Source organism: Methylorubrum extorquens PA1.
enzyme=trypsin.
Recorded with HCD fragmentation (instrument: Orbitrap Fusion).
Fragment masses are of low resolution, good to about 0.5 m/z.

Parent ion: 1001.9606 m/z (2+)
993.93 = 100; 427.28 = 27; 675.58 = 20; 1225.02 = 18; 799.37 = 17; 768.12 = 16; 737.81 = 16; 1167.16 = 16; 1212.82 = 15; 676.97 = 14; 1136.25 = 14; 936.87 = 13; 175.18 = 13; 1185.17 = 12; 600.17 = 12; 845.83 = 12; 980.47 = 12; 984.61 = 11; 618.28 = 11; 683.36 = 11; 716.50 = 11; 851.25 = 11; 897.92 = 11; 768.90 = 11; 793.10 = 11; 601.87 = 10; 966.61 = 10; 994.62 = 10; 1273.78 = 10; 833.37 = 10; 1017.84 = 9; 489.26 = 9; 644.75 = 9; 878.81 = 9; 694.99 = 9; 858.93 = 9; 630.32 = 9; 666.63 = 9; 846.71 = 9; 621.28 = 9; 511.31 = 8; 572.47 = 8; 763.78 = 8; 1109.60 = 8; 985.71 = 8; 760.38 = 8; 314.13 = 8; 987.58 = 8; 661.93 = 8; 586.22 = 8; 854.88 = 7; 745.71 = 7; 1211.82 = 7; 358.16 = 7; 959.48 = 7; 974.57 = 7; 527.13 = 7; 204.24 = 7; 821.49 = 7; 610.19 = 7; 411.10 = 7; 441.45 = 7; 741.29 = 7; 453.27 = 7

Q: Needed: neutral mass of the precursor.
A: From (m/z − 1.00728) × 2 we get 2001.907 Da.

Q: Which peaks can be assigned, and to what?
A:
175.18,y1
676.97,b12++
833.37,y7-H2O
851.25,y7
980.47,y8
993.93,precursor-NH3++
1109.60,y9

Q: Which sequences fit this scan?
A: NPQEPGRDEEVTEAFER (secure, 99%)

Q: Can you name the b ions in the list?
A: b12.

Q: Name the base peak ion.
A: That peak, m/z 993.93, is precursor-NH3++: the whole peptide after loss of ammonia.